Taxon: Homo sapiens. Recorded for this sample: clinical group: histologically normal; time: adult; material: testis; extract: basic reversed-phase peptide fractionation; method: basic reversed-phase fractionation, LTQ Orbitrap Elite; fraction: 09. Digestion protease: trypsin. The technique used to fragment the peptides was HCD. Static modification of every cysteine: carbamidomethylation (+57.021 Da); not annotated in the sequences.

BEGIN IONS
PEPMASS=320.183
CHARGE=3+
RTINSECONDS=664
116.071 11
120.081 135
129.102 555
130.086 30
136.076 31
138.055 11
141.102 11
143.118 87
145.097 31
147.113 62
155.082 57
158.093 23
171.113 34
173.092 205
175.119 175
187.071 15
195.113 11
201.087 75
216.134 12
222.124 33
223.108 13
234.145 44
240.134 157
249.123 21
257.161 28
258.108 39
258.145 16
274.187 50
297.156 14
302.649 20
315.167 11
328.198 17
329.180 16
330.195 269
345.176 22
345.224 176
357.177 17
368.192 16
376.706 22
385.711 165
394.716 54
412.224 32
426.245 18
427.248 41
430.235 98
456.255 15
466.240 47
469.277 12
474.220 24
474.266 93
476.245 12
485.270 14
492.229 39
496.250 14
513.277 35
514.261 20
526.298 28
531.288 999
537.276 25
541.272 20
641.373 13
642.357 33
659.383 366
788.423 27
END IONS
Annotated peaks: 143.12 a_2, 158.09 y_1-NH3, 171.11 b_2, 173.09 int(AE-CO), 175.12 y_1, 187.07 int(GE), 201.09 int(AE), 240.13 int(EK-H2O), 257.16 y_2-NH3, 258.11 int(GEA), 258.15 int(EK), 274.19 y_2, 297.16 int(EKG-H2O), 315.17 int(EKG), 328.20 y_3-NH3, 329.18 int(AEK), 330.20 y_6++, 345.22 y_3, 357.18 int(GEAV), 385.71 y_7-H2O++, 394.72 y_7++, 430.24 y_8++, 456.26 y_4-H2O, 474.27 y_4, 485.27 b_5, 513.28 y_5-H2O, 514.26 y_5-NH3, 531.29 y_5, 641.37 y_6-H2O, 642.36 y_6-NH3, 659.38 y_6, 788.42 y_7
Peptide call: VAEKGEAVR
Estimated probability: 0.99
Formula: C40H71N13O14
Taxon: Homo sapiens
Order not fixed by the main ion series: none